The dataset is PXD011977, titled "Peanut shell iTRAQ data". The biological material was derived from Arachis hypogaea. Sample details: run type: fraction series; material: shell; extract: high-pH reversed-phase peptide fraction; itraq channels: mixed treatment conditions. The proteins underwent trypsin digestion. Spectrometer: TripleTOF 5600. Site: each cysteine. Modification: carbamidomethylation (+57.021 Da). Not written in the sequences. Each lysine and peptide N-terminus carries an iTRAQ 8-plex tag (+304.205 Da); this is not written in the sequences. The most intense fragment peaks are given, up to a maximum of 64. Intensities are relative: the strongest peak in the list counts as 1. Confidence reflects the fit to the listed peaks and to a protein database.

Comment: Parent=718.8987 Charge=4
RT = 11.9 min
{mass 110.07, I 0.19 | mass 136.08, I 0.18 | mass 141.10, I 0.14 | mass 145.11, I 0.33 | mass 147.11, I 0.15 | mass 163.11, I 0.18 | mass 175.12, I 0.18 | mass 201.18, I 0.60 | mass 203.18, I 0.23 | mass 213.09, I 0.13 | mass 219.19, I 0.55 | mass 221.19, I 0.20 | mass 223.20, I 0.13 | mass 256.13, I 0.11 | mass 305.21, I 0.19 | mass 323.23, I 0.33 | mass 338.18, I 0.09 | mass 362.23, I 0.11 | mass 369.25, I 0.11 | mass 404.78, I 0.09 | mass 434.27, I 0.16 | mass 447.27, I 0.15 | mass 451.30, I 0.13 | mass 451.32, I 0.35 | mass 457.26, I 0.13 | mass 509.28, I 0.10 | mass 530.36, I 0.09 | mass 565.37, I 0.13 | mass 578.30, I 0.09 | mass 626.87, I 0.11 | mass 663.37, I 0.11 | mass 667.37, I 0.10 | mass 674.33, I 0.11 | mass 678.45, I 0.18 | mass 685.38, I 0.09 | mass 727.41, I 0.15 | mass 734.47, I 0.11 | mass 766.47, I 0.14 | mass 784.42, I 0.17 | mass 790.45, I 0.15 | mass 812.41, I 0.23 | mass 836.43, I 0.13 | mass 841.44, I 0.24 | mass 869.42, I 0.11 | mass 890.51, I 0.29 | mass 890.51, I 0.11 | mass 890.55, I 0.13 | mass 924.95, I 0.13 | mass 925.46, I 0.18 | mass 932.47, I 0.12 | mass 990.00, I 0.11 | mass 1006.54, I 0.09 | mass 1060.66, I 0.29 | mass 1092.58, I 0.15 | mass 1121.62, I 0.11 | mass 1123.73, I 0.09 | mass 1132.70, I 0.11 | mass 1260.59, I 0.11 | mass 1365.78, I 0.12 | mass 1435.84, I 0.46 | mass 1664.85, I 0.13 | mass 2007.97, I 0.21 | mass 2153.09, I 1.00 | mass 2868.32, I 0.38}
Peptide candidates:
* KASVEENSNNVTTPDLNK 0.90
Theoretical neutral mass: 2871.5706 Da
Share of listed intensity explained: 16%
Backbone bonds with an ion: 10 of 17
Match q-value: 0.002
Order not shown by the fragments: S3-E6, N7-S8, V11-T13, P14-D15
Identified fragments: 451.32: y1; 841.44: b10²⁺; 305.21: whole tag; 678.45: y3; 784.42: b9²⁺; 727.41: b8²⁺; 565.37: y2; 1664.85: b10-NH3; 626.87: b6²⁺; 890.51: y5; 369.25: b1²⁺; 404.78: b2²⁺